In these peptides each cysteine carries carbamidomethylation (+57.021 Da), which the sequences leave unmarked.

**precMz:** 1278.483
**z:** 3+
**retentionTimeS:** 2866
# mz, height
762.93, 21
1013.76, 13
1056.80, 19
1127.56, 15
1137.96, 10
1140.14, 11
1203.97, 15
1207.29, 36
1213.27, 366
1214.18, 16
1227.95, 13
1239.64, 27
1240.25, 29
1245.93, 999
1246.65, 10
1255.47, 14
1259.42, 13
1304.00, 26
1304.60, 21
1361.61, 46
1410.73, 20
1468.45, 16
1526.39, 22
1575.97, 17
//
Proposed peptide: (ac)-S(ph)DEDDVDDVDAEQDEVES(ph)DKEIEEWEDYRK, favoured, 75%; alternatively (ac)-S(ph)DEDDVDDVDAEQDEVESDKEIEEWEDY(ph)RK, outside chance, 15%
Protein: Leucine-rich repeat-containing protein 23 (Lrrc23, O35125)
Organism: Mus musculus
Neutral mass: 3832.427 Da
Annotated peaks, assuming the first:
762.93: y11^2+
1245.93: p-H3PO4^3+
1304.00: y20^2+
1361.61: y21^2+
1526.39: y24^2+

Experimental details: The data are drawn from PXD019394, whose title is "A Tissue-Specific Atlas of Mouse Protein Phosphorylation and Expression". The sample material stems from Mus musculus. Sample details: run type: fraction series; material: testis; extract: phosphopeptides, SCX-IMAC enrichment; fraction: 4. Enzyme used for proteolysis: trypsin. These are CID spectra acquired on LTQ Orbitrap. The fragment scans are low resolution (about ±0.5 m/z).